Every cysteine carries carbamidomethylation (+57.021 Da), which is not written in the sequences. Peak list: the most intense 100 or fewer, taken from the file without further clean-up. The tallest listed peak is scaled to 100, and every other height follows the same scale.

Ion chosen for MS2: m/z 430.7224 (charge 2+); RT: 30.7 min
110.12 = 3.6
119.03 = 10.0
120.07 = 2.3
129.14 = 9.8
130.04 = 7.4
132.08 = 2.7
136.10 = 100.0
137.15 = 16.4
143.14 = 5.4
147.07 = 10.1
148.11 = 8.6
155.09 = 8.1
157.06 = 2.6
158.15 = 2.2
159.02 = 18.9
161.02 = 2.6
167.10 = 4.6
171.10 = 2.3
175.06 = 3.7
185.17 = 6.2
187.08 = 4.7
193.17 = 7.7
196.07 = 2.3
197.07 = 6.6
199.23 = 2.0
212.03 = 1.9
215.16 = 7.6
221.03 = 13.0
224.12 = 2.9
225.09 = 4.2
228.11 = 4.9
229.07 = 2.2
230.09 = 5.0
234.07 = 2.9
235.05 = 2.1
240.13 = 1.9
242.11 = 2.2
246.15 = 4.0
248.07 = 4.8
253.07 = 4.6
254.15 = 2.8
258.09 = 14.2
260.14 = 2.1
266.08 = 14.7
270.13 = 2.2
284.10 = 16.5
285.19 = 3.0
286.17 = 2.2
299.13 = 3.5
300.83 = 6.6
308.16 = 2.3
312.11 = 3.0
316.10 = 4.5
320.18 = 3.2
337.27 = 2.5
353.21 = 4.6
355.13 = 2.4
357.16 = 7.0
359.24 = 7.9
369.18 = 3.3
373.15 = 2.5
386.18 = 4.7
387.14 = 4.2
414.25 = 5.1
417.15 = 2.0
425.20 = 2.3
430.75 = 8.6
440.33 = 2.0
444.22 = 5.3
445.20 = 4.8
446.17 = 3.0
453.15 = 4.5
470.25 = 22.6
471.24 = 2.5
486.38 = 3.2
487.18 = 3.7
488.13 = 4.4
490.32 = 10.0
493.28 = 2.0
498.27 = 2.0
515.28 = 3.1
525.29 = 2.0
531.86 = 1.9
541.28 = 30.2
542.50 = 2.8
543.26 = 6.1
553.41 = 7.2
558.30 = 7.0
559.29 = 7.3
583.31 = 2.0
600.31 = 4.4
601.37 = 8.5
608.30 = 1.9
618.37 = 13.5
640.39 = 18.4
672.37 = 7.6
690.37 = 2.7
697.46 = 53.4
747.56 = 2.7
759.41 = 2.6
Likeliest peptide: YGVAWEK[Label:13C(6)15N(2)] (prob. 0.99)
Theoretical neutral mass: 859.4320 Da; Precursor error: -2.0 ppm; Share of listed intensity explained: 31%; Cleavages seen: 6 of 6; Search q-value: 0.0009; Protein match: Delta(14)-sterol reductase LBR (LBR, Q14739); Position in protein: 595-601; Organism: Homo sapiens; Precursor neutral mass: 859.430 Da
Labelled peaks: 155.09: y1, 284.10: y2, 470.25: y3, 541.28: y4, 640.39: y5, 697.46: y6, 221.03: b2, 320.18: b3, 266.08: y2-H2O, 373.15: b4-H2O, 559.29: b5-H2O, 193.17: a2, 159.02: W immonium, 471.24: y3+i

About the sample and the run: In terms of species, the sample is from Homo sapiens. Experimental condition: strain: HEK293 Flp-In T-REx; material: whole cell lysate; medium: SILAC DMEM high glucose with 10% dialyzed FBS; time: 72 h after siRNA transfection; silac mix: TRABD siRNA versus non-targeting siRNA. The protein sample was treated with trypsin for digestion. Instrument and fragmentation method: Orbitrap Ascend, HCD. Fragment masses are of low resolution, good to about 0.5 m/z.